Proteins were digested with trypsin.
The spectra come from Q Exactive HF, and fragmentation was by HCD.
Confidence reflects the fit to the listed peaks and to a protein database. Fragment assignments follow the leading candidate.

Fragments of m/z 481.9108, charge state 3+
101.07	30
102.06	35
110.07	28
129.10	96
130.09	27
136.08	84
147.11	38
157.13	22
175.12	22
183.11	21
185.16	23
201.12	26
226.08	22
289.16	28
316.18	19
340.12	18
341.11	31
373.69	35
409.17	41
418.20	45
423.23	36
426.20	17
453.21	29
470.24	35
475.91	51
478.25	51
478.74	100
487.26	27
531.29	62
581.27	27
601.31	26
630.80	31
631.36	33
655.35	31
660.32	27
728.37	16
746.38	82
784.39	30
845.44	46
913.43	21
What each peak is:
147.11 y1 +K
316.18 y5++
746.38 y6 +D
373.69 y6++
845.44 y7 +V
423.23 y7++
487.26 y8++ +Q
601.31 y10++ +DI
129.10 y1-H2O
130.09 y1-NH3
728.37 y6-H2O
478.25 y8-H2O++
478.74 y8-NH3++
226.08 b2-NH3
340.12 b3-H2O
341.11 b3-NH3
453.21 b4-H2O
581.27 b5-H2O
101.07 a1
475.91 parent-H2O+++
Best candidate: QNDIQVDNDRVK
Estimated probability: 0.99
Calculated monoisotopic mass: 1442.7114 Da
Error: -0.6 ppm
Explained intensity: 55%
Cleavages seen: 6 of 11
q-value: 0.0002
Protein match: Trigger factor (tig, A0A9E4KCW2)
Measured neutral mass: 1442.711 Da